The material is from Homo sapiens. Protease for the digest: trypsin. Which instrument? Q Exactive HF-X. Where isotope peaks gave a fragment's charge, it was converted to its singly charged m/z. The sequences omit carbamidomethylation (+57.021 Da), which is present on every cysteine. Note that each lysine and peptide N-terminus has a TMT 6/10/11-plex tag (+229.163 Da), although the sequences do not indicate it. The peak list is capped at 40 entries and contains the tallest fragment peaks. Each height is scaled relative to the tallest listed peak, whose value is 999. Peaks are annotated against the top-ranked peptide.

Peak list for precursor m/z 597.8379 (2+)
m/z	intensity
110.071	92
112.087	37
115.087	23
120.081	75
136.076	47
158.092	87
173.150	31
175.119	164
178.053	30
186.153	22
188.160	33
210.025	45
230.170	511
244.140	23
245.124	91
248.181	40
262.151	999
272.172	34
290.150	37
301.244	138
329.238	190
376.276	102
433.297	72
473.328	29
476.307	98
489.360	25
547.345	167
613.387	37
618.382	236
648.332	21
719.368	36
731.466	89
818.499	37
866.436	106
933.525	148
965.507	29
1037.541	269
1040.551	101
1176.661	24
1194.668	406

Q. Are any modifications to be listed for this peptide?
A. No modifications to list.

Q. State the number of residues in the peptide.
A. Length: 9 residues.

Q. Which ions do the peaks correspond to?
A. imm R-NH3 112.087 | imm F 120.081 | y(1)-NH3 158.092 | y(1) 175.119 | intact tag 230.170 | y(2)-H2O 244.140 | y(2)-NH3 245.124 | y(2) 262.151 | int FAA 290.150 | a(1) 301.244 | b(1) 329.238 | b(2) 476.307 | b(3) 547.345 | b(4) 618.382 | y(6) 648.332 | y(7) 719.368 | b(5) 731.466 | b(6) 818.499 | y(8) 866.436 | b(7) 933.525 | precursor 1194.668

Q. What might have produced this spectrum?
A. VFAALSDSR
Probability correct: 0.99

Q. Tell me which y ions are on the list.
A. y1, y2, y6, y7 and y8.

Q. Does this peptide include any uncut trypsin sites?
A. No missed cleavages.

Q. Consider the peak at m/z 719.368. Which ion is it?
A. m/z 719.368 = y(7); the last 7 residues (AALSDSR), charge 1+.